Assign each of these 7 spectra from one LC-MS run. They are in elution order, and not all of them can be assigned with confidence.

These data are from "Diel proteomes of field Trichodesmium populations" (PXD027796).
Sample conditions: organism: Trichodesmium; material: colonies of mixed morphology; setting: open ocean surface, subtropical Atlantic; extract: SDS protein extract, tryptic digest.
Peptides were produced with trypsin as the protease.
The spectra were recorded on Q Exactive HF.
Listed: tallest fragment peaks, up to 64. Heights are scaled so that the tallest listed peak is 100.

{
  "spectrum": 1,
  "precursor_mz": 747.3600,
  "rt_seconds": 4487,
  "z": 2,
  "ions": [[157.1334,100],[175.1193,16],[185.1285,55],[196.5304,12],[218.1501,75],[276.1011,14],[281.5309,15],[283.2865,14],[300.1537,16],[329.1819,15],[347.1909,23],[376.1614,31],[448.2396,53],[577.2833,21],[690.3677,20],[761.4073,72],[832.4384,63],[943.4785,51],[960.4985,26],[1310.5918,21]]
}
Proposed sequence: ALDSM(+15.99)QASLE(+14.02)AEAK [uncertain]; or AIDSM(+15.99)QASLE(+14.02)AEAK [outside chance]
The sequence fits with Ile and with Leu.
Matched peaks for the leading candidate: 218.15 y2+, 347.19 y3+, 761.41 y7+, 832.44 y8+, 960.50 y9+, 185.13 b2+, 300.15 b3+, 329.18 y3-H2O+, 943.48 y9-NH3+, 157.13 a2+, 276.10 int M(+15.99)Q

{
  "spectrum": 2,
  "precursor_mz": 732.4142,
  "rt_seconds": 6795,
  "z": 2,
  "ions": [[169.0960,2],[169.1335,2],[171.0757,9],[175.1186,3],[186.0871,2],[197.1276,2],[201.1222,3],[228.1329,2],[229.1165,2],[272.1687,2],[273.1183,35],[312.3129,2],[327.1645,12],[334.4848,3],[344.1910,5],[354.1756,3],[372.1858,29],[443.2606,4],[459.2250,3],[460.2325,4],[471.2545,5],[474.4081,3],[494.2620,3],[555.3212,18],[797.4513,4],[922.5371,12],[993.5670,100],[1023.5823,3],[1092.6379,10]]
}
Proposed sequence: SGQVVPVIEPVSPR [secure]
Chemical formula: C65H110N18O20
Peptide ends: one end was not made by the enzyme
Matched peaks: 175.12 y1+, 272.17 y2+, 555.32 y5+, 797.45 y7+, 993.57 y9+, 1092.64 y10+, 273.12 b3+, 372.19 b4+, 471.25 b5+, 354.18 b4-H2O+, 344.19 a4+, 443.26 a5+, 169.13 int VP-CO, 186.09 int GQ, 197.13 int VP, 228.13 int QV

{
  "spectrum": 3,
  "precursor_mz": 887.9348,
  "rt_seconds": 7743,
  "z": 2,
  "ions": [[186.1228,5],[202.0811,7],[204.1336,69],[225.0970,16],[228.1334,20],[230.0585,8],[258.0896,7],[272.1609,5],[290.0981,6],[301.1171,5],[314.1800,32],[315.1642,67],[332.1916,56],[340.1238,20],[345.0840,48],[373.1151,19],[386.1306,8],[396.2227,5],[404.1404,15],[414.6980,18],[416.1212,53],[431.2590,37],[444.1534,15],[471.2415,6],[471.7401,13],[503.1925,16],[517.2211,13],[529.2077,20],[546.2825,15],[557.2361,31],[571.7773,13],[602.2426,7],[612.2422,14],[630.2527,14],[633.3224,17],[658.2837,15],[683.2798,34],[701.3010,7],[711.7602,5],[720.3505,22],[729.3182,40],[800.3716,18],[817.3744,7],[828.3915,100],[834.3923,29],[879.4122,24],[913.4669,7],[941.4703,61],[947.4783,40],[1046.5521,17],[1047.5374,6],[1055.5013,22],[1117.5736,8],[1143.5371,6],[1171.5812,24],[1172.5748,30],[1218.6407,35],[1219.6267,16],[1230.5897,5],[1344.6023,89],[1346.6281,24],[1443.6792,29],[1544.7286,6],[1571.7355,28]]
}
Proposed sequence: M(+15.99)QD(-18.01)AITAVINSSDVQGK [favoured]
Matched peaks: 204.13 y2+, 332.19 y3+, 431.26 y4+, 546.28 y5+, 633.32 y6+, 720.35 y7+, 834.39 y8+, 947.48 y9+, 1046.55 y10+, 1117.57 y11+, 1218.64 y12+, 373.12 b3+, 444.15 b4+, 557.24 b5+, 658.28 b6+, 729.32 b7+, 828.39 b8+, 941.47 b9+, 1055.50 b10+, 1344.60 b13+, 1443.68 b14+, 1571.74 b15+, 186.12 y2-H2O+, 314.18 y3-H2O+, 315.16 y3-NH3+, 817.37 y8-NH3+, 258.09 b2-H2O+, 879.41 precursor-NH3++, 202.08 int NS, 228.13 int IN, 272.16 int TAV, 290.10 int SSD, 404.14 int NSSD

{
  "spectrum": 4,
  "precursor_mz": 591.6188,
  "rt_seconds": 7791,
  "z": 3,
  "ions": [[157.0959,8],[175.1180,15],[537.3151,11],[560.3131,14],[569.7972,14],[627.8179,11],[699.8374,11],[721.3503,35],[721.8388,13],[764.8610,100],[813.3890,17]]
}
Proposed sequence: FPSTSDLESVQGSIQR and a sodium ion in place of a proton (+21.982 Da), position not fixed by the fragments [uncertain]
Matched peaks: 175.12 y1+, 560.31 y5+, 569.80 y10++, 721.35 y13++, 764.86 y14++, 813.39 y15++

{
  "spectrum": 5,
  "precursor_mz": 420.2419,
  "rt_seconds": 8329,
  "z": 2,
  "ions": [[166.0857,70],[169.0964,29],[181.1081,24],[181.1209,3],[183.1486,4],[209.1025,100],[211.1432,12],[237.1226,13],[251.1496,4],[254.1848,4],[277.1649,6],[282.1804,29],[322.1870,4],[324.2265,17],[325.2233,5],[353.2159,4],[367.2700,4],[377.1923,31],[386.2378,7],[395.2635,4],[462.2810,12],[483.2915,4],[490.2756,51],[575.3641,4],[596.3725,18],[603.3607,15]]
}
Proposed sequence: HAPAILAF [favoured]; or HAPALLAF [outside chance]
The sequence fits with Ile and with Leu.
Matched peaks for the leading candidate: 166.09 y1+, 237.12 y2+, 209.10 b2+, 377.19 b4+, 490.28 b5+, 603.36 b6+, 181.11 a2+, 462.28 a5+, 575.36 a6+, 169.10 int AP, 282.18 int PAI, 353.22 int APAI, 395.26 int PAIL

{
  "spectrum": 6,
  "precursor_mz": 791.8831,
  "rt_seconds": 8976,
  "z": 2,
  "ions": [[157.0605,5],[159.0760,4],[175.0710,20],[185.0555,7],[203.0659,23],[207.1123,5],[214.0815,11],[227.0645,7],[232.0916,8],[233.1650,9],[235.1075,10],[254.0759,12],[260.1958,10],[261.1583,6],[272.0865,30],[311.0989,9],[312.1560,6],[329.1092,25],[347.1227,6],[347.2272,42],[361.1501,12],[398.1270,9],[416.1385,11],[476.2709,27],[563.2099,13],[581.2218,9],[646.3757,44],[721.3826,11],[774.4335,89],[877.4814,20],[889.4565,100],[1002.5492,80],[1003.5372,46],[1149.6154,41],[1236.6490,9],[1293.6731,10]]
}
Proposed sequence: DSSGSFIDGAGLESLK [secure]
Chemical formula: C67H107N17O27
Peptide ends: one end was not made by the enzyme
Matched peaks: 260.20 y2+, 347.23 y3+, 476.27 y4+, 646.38 y6+, 774.43 y8+, 889.46 y9+, 1002.55 y10+, 1149.62 y11+, 1236.65 y12+, 1293.67 y13+, 203.07 b2+, 347.12 b4+, 581.22 b6+, 185.06 b2-H2O+, 272.09 b3-H2O+, 329.11 b4-H2O+, 416.14 b5-H2O+, 563.21 b6-H2O+, 175.07 a2+, 207.11 int SF-CO, 214.08 int SSG-H2O, 232.09 int SSG, 233.17 int FI-CO, 235.11 int SF, 261.16 int FI

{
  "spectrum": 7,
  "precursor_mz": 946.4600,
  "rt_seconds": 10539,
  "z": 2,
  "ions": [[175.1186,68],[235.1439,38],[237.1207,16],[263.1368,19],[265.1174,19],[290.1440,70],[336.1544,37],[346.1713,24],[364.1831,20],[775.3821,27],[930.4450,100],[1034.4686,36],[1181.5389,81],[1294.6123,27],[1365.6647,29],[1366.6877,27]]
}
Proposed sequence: none found